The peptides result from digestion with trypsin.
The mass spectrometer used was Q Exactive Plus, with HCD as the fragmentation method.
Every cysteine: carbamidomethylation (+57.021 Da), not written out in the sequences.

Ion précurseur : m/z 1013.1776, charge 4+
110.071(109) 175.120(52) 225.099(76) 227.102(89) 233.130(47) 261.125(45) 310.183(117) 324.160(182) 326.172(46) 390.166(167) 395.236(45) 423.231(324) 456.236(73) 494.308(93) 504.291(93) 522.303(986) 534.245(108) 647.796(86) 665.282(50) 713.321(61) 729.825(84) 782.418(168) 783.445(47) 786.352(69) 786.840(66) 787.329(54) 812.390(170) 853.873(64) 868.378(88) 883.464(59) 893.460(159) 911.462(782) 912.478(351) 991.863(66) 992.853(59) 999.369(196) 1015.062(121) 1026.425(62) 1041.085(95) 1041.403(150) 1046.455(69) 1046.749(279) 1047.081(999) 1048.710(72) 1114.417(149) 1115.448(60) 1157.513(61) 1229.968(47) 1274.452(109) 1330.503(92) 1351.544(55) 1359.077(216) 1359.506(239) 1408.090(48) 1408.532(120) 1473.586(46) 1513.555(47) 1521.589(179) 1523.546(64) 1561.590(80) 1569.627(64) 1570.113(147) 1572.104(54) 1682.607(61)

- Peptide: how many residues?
  Residue count: 35.

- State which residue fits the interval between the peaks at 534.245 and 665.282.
  A residue mass of 131.040, that of methionine (M), matches the observed gap of 131.037.

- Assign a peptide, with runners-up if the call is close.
  HSVVVPYEPPEVGSDCTTIHYNYMCN(deam)SSCMGGMNR
Estimated probability: 0.98

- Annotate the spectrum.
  [(110.07, "H immonium"), (175.12, "y(1)"), (225.10, "b(2)"), (227.10, "internal EP"), (233.13, "internal PY-CO"), (261.13, "internal PY"), (310.18, "b(6)++"), (326.17, "internal PEV"), (390.17, "internal PYE"), (423.23, "b(4)"), (456.24, "b(8)++"), (494.31, "a(5)"), (504.29, "b(5)-H2O"), (522.30, "b(5)"), (534.25, "y(5)"), (665.28, "y(6)"), (782.42, "b(7)"), (883.46, "a(8)"), (893.46, "b(8)-H2O"), (911.46, "b(8)"), (991.86, "y(16)++"), (999.37, "y(9)"), (1047.08, "y(27)+++"), (1114.42, "y(10)"), (1274.45, "y(11)"), (1330.50, "y(22)++"), (1408.53, "y(24)++"), (1521.59, "y(26)++"), (1561.59, "y(27)-NH3++"), (1570.11, "y(27)++"), (1682.61, "y(14)")]

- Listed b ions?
  b2, b4, b5, b6, b7 and b8.

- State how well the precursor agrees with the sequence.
  The error is +4.8 ppm, given a calculated m/z of 1013.1727.

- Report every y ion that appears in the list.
  y1, y5, y6, y9, y10, y11, y14, y16, y22, y24, y26 and y27.

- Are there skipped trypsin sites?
  Missed sites: 0.